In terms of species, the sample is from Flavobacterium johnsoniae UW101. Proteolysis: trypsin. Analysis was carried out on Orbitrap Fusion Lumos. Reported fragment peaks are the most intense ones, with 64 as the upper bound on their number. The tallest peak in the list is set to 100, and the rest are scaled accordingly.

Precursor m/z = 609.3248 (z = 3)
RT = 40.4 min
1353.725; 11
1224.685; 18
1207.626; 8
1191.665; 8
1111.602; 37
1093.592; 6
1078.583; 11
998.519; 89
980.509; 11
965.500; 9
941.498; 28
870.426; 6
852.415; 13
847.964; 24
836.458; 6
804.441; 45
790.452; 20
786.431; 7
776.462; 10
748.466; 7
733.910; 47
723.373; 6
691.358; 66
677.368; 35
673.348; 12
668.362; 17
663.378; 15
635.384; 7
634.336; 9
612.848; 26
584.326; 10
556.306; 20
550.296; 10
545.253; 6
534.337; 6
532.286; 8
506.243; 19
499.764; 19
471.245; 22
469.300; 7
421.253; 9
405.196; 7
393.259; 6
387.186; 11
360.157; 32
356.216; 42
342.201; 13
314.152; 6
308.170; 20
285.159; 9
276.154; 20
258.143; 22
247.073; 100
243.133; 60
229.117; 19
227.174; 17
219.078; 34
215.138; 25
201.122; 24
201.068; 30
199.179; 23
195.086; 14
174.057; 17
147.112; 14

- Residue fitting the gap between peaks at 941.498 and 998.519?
  A residue mass of 57.021, that of glycine (G), matches the observed gap of 57.021.

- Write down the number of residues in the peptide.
  Peptide length = 16 residues.

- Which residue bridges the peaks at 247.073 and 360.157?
  Observed 113.084, residue mass 113.084, matched to leucine or isoleucine (L/I).

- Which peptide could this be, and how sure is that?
  * MDILELLGHIGKTEEK	0.99

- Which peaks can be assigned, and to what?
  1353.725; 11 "y_12"
1224.685; 18 "y_11"
1207.626; 8 "unassigned"
1191.665; 8 "unassigned"
1111.602; 37 "y_10"
1093.592; 6 "y_10-H2O"
1078.583; 11 "unassigned"
998.519; 89 "y_9"
980.509; 11 "y_9-H2O"
965.500; 9 "unassigned"
941.498; 28 "y_8"
870.426; 6 "unassigned"
852.415; 13 "unassigned"
847.964; 24 "y_15²⁺"
836.458; 6 "unassigned"
804.441; 45 "y_7"
790.452; 20 "y_14²⁺"
786.431; 7 "y_7-H2O"
776.462; 10 "unassigned"
748.466; 7 "unassigned"
733.910; 47 "y_13²⁺"
723.373; 6 "unassigned"
691.358; 66 "y_6"
677.368; 35 "y_12²⁺"
673.348; 12 "y_6-H2O"
668.362; 17 "y_12-H2O²⁺"
663.378; 15 "unassigned"
635.384; 7 "unassigned"
634.336; 9 "y_5"
612.848; 26 "y_11²⁺"
584.326; 10 "unassigned"
556.306; 20 "y_10²⁺"
550.296; 10 "unassigned"
545.253; 6 "unassigned"
534.337; 6 "unassigned"
532.286; 8 "unassigned"
506.243; 19 "y_4"
499.764; 19 "y_9²⁺"
471.245; 22 "int DILE"
469.300; 7 "int ILEL"
421.253; 9 "int LLGH"
405.196; 7 "y_3"
393.259; 6 "unassigned"
387.186; 11 "y_3-H2O"
360.157; 32 "b_3"
356.216; 42 "int ILE"
342.201; 13 "int DIL"
314.152; 6 "unassigned"
308.170; 20 "int LGH"
285.159; 9 "unassigned"
276.154; 20 "y_2"
258.143; 22 "y_2-H2O"
247.073; 100 "b_2"
243.133; 60 "int LE"
229.117; 19 "int DI"
227.174; 17 "int IL"
219.078; 34 "a_2"
215.138; 25 "int LE-CO"
201.122; 24 "int DI-CO"
201.068; 30 "unassigned"
199.179; 23 "int IL-CO"
195.086; 14 "int GH"
174.057; 17 "unassigned"
147.112; 14 "y_1"

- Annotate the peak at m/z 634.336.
  The peak at m/z 634.336 is assigned to y_5, which represents the last 5 residues (KTEEK), charge 1+.

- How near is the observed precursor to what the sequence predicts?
  The expected m/z is 609.3291, making the error -7.1 ppm.

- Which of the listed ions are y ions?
  y1, y2, y3, y4, y5, y6, y7, y8, y9, y10, y11, y12, y13, y14 and y15.

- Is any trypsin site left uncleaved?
  1, C-terminal to K12.